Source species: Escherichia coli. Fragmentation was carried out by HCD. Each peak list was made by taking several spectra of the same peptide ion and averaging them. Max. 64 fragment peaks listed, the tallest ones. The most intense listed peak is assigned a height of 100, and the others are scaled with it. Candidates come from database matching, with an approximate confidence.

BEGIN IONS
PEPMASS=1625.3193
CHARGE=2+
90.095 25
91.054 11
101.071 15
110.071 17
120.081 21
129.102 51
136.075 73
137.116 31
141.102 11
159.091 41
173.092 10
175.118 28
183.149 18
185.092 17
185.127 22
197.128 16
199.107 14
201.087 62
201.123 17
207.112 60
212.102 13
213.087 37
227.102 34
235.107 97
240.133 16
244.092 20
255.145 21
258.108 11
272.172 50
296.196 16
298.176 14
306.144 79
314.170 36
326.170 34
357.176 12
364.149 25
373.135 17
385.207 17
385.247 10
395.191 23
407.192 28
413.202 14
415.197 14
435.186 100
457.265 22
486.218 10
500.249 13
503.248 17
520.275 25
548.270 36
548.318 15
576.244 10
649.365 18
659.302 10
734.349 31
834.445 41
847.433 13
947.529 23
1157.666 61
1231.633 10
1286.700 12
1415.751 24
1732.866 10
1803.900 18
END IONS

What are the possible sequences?
AYAEIWLDQEKVATTDEEPILGQTYLPR, 0.99

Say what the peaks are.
{"Imm-Q": 101.071, "Imm-Y": 136.075, "Imm-W": 159.091, "internal AT": 173.092, "y(1)": 175.118, "internal EP-CO": 199.107, "internal AE": 201.087, "a(2)": 207.112, "internal EP": 227.102, "b(2)": 235.107, "internal DQ": 244.092, "y(2)-NH3": 255.145, "internal QE": 258.108, "y(2)": 272.172, "b(3)": 306.144, "internal AEI": 314.170, "internal LDQ": 357.176, "internal YAE": 364.149, "internal DQE": 373.135, "a(4)": 407.192, "internal WLD": 415.197, "b(4)": 435.186, "internal LDQE": 486.218, "internal AEIW": 500.249, "a(5)": 520.275, "b(5)": 548.270, "y(4)": 548.318, "y(5)": 649.365, "b(6)": 734.349, "y(7)": 834.445, "b(7)": 847.433, "y(8)": 947.529, "y(10)": 1157.666, "y(11)": 1286.700, "y(12)": 1415.751, "y(15)": 1732.866, "y(16)": 1803.900}

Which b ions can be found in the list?
b2, b3, b4, b5, b6 and b7.

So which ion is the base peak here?
The annotation at m/z 435.186 is b(4), which stands for the first 4 residues (AYAE), charge 1+.